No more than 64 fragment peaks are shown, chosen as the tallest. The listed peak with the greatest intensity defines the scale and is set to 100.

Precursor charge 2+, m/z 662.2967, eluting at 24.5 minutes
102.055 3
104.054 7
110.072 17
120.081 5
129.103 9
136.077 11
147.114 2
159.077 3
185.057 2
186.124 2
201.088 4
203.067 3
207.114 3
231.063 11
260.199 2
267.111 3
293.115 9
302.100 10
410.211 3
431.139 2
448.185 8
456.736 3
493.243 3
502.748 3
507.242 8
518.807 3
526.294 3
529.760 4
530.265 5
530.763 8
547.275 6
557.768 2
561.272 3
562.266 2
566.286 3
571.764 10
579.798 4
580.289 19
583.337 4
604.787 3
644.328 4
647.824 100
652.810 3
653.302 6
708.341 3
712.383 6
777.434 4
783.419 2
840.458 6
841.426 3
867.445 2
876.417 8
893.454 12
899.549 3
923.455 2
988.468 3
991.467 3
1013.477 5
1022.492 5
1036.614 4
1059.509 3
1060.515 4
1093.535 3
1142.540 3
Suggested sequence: DDAEGKFLHEY, 90%
Modified residues: none
Molecular formula: C59H82N14O21
Error: +0.7 ppm
Explained intensity: 38%
Backbone bonds with an ion: 9 of 10
Precursor neutral mass: 1322.579 Da
Residues whose order the peaks leave open: G5-K6
Ions assigned:
102.055 3 immonium E
104.054 7 none
110.072 17 immonium H
120.081 5 immonium F
129.103 9 none
136.077 11 immonium Y
147.114 2 none
159.077 3 none
185.057 2 none
186.124 2 none
201.088 4 none
203.067 3 a2
207.114 3 none
231.063 11 b2
260.199 2 none
267.111 3 none
293.115 9 y2-H2O
302.100 10 b3
410.211 3 y6-NH3++
431.139 2 b4
448.185 8 y3
456.736 3 none
493.243 3 none
502.748 3 y8-H2O++
507.242 8 b9++
518.807 3 none
526.294 3 none
529.760 4 none
530.265 5 none
530.763 8 none
547.275 6 y9++
557.768 2 none
561.272 3 y4
562.266 2 none
566.286 3 none
571.764 10 b10++
579.798 4 none
580.289 19 none
583.337 4 none
604.787 3 y10++
644.328 4 none
647.824 100 none
652.810 3 none
653.302 6 precursor-H2O++
708.341 3 y5
712.383 6 none
777.434 4 none
783.419 2 none
840.458 6 none
841.426 3 none
867.445 2 none
876.417 8 b8
893.454 12 y7
899.549 3 none
923.455 2 none
988.468 3 none
991.467 3 none
1013.477 5 b9
1022.492 5 y8
1036.614 4 none
1059.509 3 none
1060.515 4 none
1093.535 3 y9
1142.540 3 none

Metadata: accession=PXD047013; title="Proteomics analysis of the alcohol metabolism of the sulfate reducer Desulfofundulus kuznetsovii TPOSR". The sample was prepared from Desulfofundulus sp. TPOSR. Recorded for this sample: strain: TPOSR (DSM 110707); genome: GCF_011393055.1; material: cells; treatment: methanol (20 mM) as electron donor; time: mid-exponential phase. Enzyme used for proteolysis: trypsin. Setup: Orbitrap Exploris 480, HCD.